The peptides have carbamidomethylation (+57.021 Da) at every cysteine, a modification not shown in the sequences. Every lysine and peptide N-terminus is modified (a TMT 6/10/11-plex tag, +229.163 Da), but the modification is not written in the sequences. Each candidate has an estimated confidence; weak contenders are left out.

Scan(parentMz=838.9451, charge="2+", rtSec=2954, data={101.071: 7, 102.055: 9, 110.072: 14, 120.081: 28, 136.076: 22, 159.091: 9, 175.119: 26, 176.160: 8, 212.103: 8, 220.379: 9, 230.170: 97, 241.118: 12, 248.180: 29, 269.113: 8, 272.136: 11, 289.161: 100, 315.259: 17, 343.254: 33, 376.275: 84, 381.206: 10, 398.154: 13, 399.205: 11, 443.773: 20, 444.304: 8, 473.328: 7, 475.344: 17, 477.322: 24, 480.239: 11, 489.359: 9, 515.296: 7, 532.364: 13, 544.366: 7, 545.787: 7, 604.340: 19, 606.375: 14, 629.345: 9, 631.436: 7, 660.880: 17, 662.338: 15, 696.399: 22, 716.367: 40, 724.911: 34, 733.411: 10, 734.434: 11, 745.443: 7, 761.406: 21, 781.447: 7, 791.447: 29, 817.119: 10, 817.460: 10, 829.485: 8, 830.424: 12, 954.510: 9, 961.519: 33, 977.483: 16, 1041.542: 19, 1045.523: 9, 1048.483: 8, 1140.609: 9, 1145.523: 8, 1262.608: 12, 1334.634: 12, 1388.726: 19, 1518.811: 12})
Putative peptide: LTAW(+31.99)LDGLAADNR
Estimated probability: 90%
Molecular formula: C70[13C]4H118N19[15N]O24
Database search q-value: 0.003
Order not fixed by the main ion series: A3-W4, L5-D6, G7-D11
Fragment ions: 159.091 -> immonium W, 175.119 -> y1, 230.170 -> tag ion, 272.136 -> y2-NH3, 289.161 -> y2, 315.259 -> a1, 343.254 -> b1, 444.304 -> b2, 716.367 -> y7, 733.411 -> b4, 830.424 -> parent-NH3++, 961.519 -> b6, 1145.523 -> y10-NH3, 1334.634 -> y12, 1388.726 -> b11

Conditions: Sample origin: Oceanidesulfovibrio marinus. Experimental condition: run type: fraction series; strain: CS1; material: cells. Enzymatic digestion was performed using trypsin. The measurements used Q Exactive Plus as the mass spectrometer and HCD for fragmentation.